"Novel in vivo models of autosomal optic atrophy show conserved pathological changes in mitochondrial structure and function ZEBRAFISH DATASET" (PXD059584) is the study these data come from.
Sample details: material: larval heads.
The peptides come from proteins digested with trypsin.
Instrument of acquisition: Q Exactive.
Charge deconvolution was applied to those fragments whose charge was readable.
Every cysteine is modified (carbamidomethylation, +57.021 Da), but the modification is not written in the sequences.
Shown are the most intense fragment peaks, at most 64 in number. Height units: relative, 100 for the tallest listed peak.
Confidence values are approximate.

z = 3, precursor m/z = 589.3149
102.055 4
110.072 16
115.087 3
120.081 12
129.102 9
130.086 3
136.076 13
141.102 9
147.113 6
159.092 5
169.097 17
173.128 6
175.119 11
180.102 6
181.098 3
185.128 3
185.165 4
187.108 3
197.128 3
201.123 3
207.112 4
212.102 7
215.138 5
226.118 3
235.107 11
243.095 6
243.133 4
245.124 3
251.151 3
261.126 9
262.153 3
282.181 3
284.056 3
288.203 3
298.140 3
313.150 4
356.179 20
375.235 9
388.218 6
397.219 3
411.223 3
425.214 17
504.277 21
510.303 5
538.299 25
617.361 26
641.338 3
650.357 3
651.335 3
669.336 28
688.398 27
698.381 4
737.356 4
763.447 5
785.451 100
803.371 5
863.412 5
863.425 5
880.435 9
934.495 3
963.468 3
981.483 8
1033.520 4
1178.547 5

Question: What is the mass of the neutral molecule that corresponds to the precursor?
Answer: Result 1764.923 Da; calc: (m/z − 1.00728) × 3.

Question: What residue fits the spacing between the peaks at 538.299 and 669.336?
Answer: The observed gap, 131.037, agrees with the residue mass of methionine (M), 131.040.

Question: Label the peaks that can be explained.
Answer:
m/z 175.12: y1+ +R
m/z 262.15: y2+ +S
m/z 375.24: y3+ +L
m/z 504.28: y4+ +E
m/z 617.36: y5+ +I
m/z 688.40: y6+ +A
m/z 785.45: y7+ +P
m/z 425.21: b4+
m/z 538.30: b5+ +I
m/z 669.34: b6+ +M
m/z 880.44: b8+ +PN
m/z 981.48: b9+ +T
m/z 245.12: y2-NH3+
m/z 651.34: b6-H2O+
m/z 863.41: b8-NH3+
m/z 963.47: b9-H2O+
m/z 397.22: a4+
m/z 510.30: a5+
m/z 141.10: internal-PA-CO
m/z 169.10: internal-PA
m/z 173.13: internal-LS-CO
m/z 185.13: internal-AI
m/z 187.11: internal-SV
m/z 201.12: internal-LS
m/z 212.10: internal-PN
m/z 215.14: internal-IE-CO
m/z 243.13: internal-IE
m/z 251.15: internal-HI
m/z 282.18: internal-PAI
m/z 313.15: internal-PNT
m/z 411.22: internal-PAIE
m/z 102.06: immonium E
m/z 110.07: immonium H

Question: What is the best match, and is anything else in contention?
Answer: TSVHIMPNTPAIELSR
Probability correct: 0.99